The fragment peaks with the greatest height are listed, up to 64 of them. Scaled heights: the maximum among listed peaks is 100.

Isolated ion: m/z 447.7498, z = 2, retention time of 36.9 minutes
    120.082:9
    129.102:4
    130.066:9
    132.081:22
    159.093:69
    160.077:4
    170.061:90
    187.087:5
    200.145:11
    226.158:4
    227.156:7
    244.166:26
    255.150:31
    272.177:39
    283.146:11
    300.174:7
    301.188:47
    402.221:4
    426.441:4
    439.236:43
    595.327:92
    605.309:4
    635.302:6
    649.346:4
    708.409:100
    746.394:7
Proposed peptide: WLFFGPK
Match confidence: 99%
PTMs: none | Molecular formula: C48H63N9O8 | Precursor mass error: +5.7 ppm | Bond coverage: 4 of 6 | From protein: Cell shape-determining protein MreB (mreB, A0A8S0W6C3) | Residues: 113-119 | Order not shown by the fragments: P6-K7
Assignments:
y2: 244.166
y3: 301.188
y5: 595.327
y6: 708.409
b2: 300.174
y1-H2O: 129.102
y2-H2O: 226.158
a2: 272.177
precursor-NH3²⁺: 439.236
Imm-F: 120.082
Imm-W: 159.093

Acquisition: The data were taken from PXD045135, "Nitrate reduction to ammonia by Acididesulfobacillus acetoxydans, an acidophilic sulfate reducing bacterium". Sample from Acididesulfobacillus acetoxydans. Experimental condition: strain: DSM 29876; material: cells; medium: anoxic basal medium with glycerol and yeast extract; time: mid-exponential phase; treatment: nitrate as electron acceptor (20 mM nitrate). Proteolysis: trypsin. The instrument in this experiment was Orbitrap Exploris 480; ions were fragmented by HCD.